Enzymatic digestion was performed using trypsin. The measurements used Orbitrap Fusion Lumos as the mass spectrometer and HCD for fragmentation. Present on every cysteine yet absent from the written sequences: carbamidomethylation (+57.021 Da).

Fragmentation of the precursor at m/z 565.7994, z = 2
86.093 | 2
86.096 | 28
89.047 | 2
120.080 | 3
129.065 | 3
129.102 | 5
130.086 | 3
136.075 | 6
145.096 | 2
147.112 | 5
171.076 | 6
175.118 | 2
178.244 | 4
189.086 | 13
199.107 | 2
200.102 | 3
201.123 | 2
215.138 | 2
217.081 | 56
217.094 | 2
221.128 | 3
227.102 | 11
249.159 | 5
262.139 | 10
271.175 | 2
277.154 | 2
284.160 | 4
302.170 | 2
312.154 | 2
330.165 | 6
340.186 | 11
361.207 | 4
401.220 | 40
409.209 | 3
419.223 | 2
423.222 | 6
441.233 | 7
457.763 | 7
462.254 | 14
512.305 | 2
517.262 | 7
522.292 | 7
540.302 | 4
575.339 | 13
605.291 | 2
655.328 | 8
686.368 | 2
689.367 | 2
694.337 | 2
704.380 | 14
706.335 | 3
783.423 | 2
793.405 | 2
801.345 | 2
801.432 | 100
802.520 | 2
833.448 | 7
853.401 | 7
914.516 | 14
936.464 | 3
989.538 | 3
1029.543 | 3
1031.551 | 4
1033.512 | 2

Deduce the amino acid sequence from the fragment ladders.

From precursor m/z 565.7994 and charge 2+, the neutral mass comes to 1129.584 Da.

Take water plus a proton (19.018) as the start and read the y series from the C-terminus:
y1 147.112: +128.094 = K
y2 262.139: +115.027 = D
y3 361.207: +99.068 = V
y4 462.254: +101.047 = T
y5 575.339: +113.085 = L/I
y6 704.380: +129.041 = E
y7 801.432: +97.052 = P
y8 914.516: +113.084 = L/I
y9 1029.543: +115.027 = D
Going from the last y ion to the whole peptide (MH+): 101.05 = T

With a proton (1.007) as the starting point, the b ladder from the N-terminus reads:
b2 217.081: +216.074 = a gap that fits D + T, or E + S (order open)
b3 330.165: +113.084 = L/I

matched_peptide = TDLPEITVDK; calculated_mass = 1129.587 Da. The mass differences alone cannot distinguish L from I.

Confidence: 99%
Interpreted peaks: 147.112 (y1), 262.139 (y2), 361.207 (y3), 462.254 (y4), 575.339 (y5), 704.380 (y6), 801.432 (y7), 401.220 (y7²⁺), 914.516 (y8), 457.763 (y8²⁺), 1029.543 (y9), 217.081 (b2), 330.165 (b3), 129.102 (y1-H2O), 130.086 (y1-NH3), 686.368 (y6-H2O), 783.423 (y7-H2O), 312.154 (b3-H2O), 409.209 (b4-H2O), 189.086 (a2), 302.170 (a3), 199.107 (int PE-CO), 201.123 (int TV), 215.138 (int IT), 227.102 (int PE), 340.186 (int LPE), 441.233 (int PEIT), 540.302 (int PEITV), 655.328 (int PEITVD), 86.096 (Imm-L/I)